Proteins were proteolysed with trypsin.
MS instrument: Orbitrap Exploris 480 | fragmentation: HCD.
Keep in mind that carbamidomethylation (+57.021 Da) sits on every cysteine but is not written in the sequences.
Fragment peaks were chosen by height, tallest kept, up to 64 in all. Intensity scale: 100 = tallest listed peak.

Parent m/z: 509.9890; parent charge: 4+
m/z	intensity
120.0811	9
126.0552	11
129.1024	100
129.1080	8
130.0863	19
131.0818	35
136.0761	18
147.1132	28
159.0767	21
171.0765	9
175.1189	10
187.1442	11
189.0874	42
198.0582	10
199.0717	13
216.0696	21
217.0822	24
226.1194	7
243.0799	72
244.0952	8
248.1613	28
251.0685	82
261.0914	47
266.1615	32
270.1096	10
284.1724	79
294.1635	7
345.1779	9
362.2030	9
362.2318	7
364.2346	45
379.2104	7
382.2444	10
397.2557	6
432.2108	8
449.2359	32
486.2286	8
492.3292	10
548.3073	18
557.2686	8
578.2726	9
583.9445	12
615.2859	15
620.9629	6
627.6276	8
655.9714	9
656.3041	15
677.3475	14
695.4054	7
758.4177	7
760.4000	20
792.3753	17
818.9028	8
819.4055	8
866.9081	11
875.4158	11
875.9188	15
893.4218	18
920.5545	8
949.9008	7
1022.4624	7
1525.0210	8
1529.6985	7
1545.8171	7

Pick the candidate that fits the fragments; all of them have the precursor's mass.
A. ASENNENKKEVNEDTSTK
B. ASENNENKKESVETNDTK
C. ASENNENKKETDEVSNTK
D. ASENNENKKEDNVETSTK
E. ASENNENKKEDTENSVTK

C fits best.

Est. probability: 99%
Interpreted peaks:
129.1024 y1-H2O
130.0863 y1-NH3
131.0818 a2
147.1132 y1
159.0767 b2
248.1613 y2
270.1096 b3-H2O
345.1779 y3-NH3
362.2030 y3
432.2108 y4-NH3
449.2359 y4
486.2286 int NENK
548.3073 y5
583.9445 y15+++
655.9714 y17+++
656.3041 y17+++ isotope
677.3475 y6
792.3753 y7
866.9081 y15-NH3++
875.4158 y15++
875.9188 y15++ isotope
893.4218 y8
1022.4624 y9